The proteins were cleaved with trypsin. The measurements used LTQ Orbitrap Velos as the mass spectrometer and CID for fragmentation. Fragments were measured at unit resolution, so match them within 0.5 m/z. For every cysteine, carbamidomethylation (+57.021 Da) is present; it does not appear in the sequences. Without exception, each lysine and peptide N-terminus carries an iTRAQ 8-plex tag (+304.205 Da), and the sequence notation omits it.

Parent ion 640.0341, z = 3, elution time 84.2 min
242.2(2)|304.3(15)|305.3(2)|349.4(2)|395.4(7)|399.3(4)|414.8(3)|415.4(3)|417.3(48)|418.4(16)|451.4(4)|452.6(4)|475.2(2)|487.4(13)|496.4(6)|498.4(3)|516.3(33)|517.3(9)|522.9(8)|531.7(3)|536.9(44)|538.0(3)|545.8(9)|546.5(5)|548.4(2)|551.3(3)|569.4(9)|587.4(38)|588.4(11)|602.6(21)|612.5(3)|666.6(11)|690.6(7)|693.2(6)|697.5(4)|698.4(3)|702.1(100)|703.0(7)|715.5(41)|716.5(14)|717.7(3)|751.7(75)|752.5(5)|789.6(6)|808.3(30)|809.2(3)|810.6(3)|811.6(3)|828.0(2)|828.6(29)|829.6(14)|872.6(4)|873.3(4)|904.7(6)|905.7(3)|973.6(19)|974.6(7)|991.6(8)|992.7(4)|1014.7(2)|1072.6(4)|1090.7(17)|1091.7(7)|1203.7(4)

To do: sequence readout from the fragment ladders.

Given a precursor m/z of 640.0341 and a charge of 3+, the neutral mass equals 1917.080 Da.

From the C-terminus, the y series, with water plus one proton (19.018) as its origin:
y2 304.3: +285.3 = possibly E + R, or V + W (order not shown)
y3 417.3: +113.0 = L/I
y4 516.3: +99.0 = V
y5 587.4: +71.1 = A
y6 715.5: +128.1 = Q
y7 828.6: +113.1 = L/I
y ion 1014.7: +186.1 = possibly W, or A + D, or E + G, or S + V (order not shown)
From the last y ion to the intact peptide (MH+): 903.4 = a stretch that the mass alone does not identify

b series, N-terminal end first, starting from the mass of a proton (1.007):
b ion 690.6: +689.6 = a stretch that the mass alone does not identify
b ion 789.6: +99.0 = V
b ion 904.7: +115.1 = D
b ion 991.6: +86.9 = S
b ion 1090.7: +99.1 = V
b ion 1203.7: +113.0 = L/I

From these steps alone: (689.6 Da)VDSVLQAVL(285.3 Da). Each L may be isoleucine.

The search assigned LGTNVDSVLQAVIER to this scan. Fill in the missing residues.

689.6 = [iTRAQ8plex]-LGTN (calculated 689.401)
285.3 = ER (calculated 285.144)
Total: 1917.084 Da calculated, 1917.080 Da from the precursor.

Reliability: 99%
Peaks accounted for: 304.3 y2 | 399.3 y3-H2O | 414.8 y7(2+) | 417.3 y3 | 487.4 b7-H2O(2+) | 496.4 b7(2+) | 498.4 y4-H2O | 516.3 y4 | 517.3 y4 iso1 | 536.9 b8-H2O(2+) | 545.8 b8(2+) | 548.4 a3 | 569.4 y5-H2O | 587.4 y5 | 588.4 y5 iso1 | 602.6 b9(2+) | 666.6 b10(2+) | 690.6 b4 | 697.5 y6-H2O | 702.1 b11(2+) | 715.5 y6 | 716.5 y6 iso1 | 751.7 b12(2+) | 789.6 b5 | 808.3 b13(2+) | 828.6 y7 | 829.6 y7 iso1 | 872.6 b14(2+) | 904.7 b6 | 905.7 b6 iso1 | 973.6 b7-H2O | 991.6 b7 | 992.7 b7 iso1 | 1014.7 y9 | 1072.6 b8-H2O | 1090.7 b8 | 1091.7 b8 iso1 | 1203.7 b9